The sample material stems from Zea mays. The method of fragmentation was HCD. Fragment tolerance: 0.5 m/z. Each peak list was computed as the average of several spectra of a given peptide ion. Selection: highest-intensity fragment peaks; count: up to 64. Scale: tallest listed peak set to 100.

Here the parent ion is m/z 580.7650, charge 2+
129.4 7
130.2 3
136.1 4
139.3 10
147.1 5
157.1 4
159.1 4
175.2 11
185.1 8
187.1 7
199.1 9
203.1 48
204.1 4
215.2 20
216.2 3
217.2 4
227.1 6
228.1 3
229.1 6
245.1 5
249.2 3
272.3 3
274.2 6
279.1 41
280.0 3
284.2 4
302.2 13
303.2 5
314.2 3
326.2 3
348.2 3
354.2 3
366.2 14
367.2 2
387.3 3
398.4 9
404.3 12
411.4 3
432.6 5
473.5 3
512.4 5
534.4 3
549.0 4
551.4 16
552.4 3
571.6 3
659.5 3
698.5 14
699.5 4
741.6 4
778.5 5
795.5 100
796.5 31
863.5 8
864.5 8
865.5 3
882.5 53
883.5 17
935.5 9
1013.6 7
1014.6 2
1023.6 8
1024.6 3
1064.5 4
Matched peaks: 795.5: y6, 882.5: y7, 279.1: b2, 796.5: y6 isotope, 883.5: y7 isotope, 551.4: y4, 366.2: b3, 698.5: y5, 404.3: y3, 175.2: y1, 398.4: y6^2+, 1013.6: y8, 778.5: y6-17, 303.2: y2, 699.5: y5 isotope, 552.4: y4 isotope, 387.3: y3-17, 534.4: y4-17, 348.2: b3-18, 367.2: b3 isotope, 1014.6: y8 isotope
Shortlist:
1. M[+15.9949]MSPFFTQR (95%)
Modifications: oxidation on M1; Theoretical neutral mass: 1159.5154 Da; Share of listed intensity explained: 57%